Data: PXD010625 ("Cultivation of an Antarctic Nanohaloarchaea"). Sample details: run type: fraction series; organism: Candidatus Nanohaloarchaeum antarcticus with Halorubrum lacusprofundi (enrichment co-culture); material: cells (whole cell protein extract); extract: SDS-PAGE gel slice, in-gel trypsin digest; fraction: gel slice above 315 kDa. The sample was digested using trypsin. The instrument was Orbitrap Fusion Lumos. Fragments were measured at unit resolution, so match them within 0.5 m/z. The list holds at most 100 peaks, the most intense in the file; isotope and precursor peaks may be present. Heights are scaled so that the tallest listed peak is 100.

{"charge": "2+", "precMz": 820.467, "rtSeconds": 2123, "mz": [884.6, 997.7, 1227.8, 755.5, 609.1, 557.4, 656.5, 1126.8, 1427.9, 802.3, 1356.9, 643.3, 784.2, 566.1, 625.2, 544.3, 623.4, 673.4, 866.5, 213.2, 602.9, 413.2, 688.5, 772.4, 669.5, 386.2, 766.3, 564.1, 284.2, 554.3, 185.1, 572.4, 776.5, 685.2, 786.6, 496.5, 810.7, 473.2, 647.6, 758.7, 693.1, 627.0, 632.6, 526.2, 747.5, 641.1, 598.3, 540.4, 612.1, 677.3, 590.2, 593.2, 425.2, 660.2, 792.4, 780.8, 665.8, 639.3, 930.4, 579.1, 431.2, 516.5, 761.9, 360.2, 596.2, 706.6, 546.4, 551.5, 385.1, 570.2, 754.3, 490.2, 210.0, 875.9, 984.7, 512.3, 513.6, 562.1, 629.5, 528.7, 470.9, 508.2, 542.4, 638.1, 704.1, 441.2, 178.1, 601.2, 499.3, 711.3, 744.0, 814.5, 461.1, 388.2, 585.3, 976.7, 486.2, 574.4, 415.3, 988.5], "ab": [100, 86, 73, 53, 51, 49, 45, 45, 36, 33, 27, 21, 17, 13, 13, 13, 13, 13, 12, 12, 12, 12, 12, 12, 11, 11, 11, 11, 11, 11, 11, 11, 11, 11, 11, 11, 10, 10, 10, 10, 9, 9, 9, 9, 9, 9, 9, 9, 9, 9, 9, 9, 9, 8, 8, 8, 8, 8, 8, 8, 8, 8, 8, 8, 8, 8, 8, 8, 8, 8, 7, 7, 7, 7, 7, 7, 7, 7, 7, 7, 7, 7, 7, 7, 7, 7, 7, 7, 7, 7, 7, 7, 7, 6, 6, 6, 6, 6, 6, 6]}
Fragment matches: {"557.4": "y5", "656.5": "y6 +V", "755.5": "y7 +V", "884.6": "y8 +E", "997.7": "y9 +I", "499.3": "y9^2+", "1126.8": "y10 +E", "564.1": "y10^2+", "1227.8": "y11 +T", "1356.9": "y12 +E", "1427.9": "y13 +A", "213.2": "b2 +VL", "284.2": "b3 +A", "413.2": "b4 +E", "643.3": "b6 +TE", "984.7": "b9 +IEV", "540.4": "y5-NH3", "866.5": "y8-H2O", "185.1": "a2"}
Possible sequences:
#1 VLAETEIEVVPAITR, 0.99
Mods: none | Formula: C73H126N18O24 | Calculated monoisotopic mass: 1638.9192 Da | Matched intensity: 45% | Cleavages seen: 9 of 14 | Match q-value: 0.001 | Precursor neutral mass: 1638.919 Da